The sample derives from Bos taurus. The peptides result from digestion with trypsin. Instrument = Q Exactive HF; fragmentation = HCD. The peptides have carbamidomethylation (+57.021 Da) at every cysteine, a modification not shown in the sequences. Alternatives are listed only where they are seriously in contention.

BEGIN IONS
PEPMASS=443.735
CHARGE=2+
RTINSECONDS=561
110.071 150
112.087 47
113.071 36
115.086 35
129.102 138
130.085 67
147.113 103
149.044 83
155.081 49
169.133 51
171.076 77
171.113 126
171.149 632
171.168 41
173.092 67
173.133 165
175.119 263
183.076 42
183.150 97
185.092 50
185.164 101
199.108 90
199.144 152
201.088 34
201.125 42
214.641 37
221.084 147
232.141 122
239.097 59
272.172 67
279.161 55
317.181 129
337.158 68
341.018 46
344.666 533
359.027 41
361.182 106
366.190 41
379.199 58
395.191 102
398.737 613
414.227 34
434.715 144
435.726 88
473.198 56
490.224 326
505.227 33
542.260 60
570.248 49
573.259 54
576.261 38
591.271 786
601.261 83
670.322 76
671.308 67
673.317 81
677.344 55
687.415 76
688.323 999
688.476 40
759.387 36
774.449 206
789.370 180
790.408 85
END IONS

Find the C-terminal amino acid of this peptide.
It is arginine (R).

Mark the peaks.
| m/z | ion |
|---|---|
| 688.323 | y6 |
| 591.271 | y5 |
| 171.149 | a2 |
| 344.666 | y6^2 |
| 490.224 | y4 |
| 175.119 | y1 |
| 199.144 | b2 |
| 171.113 | internal-PT-28 |
| 232.141 | y2 |
| 361.182 | y3 |
| 199.108 | internal-PT |
| 670.322 | y6-18 |
| 671.308 | y6-17 |
| 473.198 | y4-17 |
| 573.259 | y5-18 |
| 112.087 | imm R-17 |

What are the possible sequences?
VVPTEEGR (confidence 99%)

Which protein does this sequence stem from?
small monomeric GTPase (A0AAA9SGM6), residues 147 to 154.

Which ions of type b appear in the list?
b2.

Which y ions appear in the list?
y1, y2, y3, y4, y5 and y6.